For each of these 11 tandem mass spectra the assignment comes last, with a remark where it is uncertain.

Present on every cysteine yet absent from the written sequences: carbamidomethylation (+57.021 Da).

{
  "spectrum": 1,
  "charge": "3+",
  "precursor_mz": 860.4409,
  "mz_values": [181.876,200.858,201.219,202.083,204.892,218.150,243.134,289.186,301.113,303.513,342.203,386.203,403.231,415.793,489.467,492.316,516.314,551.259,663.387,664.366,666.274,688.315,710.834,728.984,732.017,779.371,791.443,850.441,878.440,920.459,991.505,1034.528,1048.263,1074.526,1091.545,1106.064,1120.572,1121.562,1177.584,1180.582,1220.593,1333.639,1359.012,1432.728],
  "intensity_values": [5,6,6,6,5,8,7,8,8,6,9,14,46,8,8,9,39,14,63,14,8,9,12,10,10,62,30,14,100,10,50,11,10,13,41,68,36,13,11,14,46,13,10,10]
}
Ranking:
1) (pyro)-QVRLGEHNIDVLEGNEQFINAAK with an M+2 precursor: firm
Ion assignments: 218.150 = y2, 243.134 = LE internal, 289.186 = y3, 301.113 = EGN internal, 342.203 = VLE internal, 386.203 = y4-NH3, 403.231 = y4, 516.314 = y5, 663.387 = y6, 791.443 = y7, 1034.528 = y9, 1074.526 = y10-NH3, 1091.545 = y10, 1106.064 = y20^2, 1180.582 = b21^2, 1220.593 = y11, 1432.728 = y13

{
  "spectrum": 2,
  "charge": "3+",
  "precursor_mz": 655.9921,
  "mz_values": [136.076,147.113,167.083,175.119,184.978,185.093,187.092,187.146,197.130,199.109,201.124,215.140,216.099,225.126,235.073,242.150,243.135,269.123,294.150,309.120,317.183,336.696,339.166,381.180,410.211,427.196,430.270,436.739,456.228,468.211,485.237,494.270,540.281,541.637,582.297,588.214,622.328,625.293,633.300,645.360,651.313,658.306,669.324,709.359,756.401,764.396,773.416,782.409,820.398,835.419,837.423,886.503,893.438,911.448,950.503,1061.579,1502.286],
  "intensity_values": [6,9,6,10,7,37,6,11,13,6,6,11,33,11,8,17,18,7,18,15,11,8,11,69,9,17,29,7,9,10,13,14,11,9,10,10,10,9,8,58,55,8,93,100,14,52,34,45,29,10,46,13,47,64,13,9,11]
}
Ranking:
1) (ac)-TMQELEIELQSQLSM(ox)K: firm
Ion assignments: 147.113 = y1, 294.150 = y2, 317.183 = y3-CH4SO, 381.180 = y3, 410.211 = y7-H2O^2, 430.270 = y4-CH4SO, 494.270 = y4, 540.281 = y9^2, 622.328 = y5, 645.360 = y6-CH4SO, 709.359 = y6, 773.416 = y13-H2O^2, 782.409 = y13^2, 820.398 = y7-NH3, 837.423 = y7, 886.503 = y8-CH4SO, 950.503 = y8

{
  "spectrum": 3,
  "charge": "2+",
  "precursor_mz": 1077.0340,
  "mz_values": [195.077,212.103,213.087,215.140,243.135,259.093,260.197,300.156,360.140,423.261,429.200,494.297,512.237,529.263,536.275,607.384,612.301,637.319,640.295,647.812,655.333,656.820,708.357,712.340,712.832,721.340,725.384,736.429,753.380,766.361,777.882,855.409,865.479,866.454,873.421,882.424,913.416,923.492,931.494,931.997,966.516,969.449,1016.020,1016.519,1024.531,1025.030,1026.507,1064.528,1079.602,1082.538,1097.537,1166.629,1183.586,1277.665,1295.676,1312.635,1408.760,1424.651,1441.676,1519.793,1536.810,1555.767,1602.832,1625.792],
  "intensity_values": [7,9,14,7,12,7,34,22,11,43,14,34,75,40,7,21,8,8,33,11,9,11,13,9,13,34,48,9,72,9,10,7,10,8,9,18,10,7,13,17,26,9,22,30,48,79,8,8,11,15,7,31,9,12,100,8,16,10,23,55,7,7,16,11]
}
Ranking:
1) (ac)-TDLEMQIEGLNEELAYLK with an M+2 precursor: firm
Ion assignments: 259.093 = b2, 260.197 = y2, 423.261 = y3, 494.297 = y4, 607.384 = y5, 736.429 = y6, 855.409 = b7-H2O, 865.479 = y7, 873.421 = b7, 1519.793 = y13

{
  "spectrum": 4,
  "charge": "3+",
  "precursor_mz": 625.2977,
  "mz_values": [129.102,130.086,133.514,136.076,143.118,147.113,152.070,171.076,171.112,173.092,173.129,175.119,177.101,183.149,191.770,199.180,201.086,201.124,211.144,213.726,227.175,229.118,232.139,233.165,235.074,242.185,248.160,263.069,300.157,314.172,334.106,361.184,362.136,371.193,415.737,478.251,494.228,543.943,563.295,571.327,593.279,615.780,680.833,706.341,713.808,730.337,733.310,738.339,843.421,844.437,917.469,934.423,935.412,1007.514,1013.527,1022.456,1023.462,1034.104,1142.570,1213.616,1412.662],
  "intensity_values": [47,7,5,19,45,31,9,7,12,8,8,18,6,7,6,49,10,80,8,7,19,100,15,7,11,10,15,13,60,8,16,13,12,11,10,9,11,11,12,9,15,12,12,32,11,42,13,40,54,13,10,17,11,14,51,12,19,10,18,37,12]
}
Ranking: unidentified

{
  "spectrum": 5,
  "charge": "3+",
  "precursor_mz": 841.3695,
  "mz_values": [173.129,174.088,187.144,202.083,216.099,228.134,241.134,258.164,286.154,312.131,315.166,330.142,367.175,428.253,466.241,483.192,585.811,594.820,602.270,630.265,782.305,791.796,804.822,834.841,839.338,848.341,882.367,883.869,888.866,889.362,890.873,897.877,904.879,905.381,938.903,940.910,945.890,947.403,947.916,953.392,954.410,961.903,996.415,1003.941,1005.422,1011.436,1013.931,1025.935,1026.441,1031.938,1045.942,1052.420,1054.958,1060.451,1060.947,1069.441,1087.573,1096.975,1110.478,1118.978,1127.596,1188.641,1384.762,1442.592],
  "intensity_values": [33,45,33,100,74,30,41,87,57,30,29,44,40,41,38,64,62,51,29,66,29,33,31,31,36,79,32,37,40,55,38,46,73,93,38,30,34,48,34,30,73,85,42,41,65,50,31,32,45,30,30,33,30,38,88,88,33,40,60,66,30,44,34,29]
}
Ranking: no confident match

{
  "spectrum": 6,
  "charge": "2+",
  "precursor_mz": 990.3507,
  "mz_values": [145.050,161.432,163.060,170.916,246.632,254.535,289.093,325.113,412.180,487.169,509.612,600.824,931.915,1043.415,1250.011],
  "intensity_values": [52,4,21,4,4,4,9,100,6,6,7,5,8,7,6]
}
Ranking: not identified

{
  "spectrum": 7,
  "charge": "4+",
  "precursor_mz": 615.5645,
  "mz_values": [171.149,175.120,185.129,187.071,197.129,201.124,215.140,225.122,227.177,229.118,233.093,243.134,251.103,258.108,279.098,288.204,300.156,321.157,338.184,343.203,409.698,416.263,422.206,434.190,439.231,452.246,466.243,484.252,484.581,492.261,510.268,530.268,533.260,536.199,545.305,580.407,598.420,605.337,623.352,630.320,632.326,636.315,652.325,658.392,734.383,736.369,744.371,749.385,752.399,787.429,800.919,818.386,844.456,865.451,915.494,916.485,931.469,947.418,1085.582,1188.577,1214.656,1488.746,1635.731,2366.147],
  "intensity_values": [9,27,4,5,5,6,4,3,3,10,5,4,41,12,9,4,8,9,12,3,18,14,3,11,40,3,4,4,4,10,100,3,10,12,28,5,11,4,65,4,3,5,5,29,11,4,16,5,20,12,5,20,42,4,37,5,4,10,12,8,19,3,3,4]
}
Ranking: no reliable match

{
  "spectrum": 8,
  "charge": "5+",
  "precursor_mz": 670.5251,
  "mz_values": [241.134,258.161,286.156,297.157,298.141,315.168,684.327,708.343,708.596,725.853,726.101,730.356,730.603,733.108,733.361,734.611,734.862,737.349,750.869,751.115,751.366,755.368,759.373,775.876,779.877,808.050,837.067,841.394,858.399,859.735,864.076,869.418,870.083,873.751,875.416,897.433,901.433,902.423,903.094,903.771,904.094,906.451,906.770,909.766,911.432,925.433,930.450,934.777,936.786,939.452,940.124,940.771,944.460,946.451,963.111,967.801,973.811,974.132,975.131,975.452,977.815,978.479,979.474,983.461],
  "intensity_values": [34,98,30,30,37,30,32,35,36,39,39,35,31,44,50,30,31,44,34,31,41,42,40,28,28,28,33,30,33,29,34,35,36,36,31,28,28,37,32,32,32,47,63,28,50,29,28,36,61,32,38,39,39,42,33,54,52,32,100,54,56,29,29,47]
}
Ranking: no confident match

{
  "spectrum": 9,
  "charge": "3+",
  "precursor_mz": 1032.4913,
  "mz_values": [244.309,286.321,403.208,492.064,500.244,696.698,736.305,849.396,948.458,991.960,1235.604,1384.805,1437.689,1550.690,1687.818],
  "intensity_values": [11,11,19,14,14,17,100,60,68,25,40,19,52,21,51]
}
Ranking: unassigned

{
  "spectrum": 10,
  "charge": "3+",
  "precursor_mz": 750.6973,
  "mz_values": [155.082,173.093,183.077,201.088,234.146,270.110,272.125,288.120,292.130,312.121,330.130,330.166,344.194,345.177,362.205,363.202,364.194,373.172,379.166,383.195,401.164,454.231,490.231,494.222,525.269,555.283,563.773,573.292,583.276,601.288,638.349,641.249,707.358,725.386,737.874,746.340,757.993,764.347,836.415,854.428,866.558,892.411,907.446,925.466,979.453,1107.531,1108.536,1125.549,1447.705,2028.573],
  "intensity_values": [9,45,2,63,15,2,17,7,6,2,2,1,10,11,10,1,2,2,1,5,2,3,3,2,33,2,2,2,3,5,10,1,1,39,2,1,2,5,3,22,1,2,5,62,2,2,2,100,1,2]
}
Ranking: no confident match

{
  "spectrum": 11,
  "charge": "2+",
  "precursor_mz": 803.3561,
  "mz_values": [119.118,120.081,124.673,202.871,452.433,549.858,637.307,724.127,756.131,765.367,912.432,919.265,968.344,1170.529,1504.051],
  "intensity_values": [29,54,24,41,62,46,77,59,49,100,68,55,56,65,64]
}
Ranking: no confident match

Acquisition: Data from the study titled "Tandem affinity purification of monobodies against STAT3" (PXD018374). Taxon: Homo sapiens. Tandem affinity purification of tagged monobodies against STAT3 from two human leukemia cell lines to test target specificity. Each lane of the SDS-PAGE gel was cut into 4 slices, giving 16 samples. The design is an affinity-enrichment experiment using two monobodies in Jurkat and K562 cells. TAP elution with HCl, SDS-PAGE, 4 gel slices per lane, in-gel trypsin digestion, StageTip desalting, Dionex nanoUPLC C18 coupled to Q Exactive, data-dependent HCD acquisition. The instrument was Q Exactive.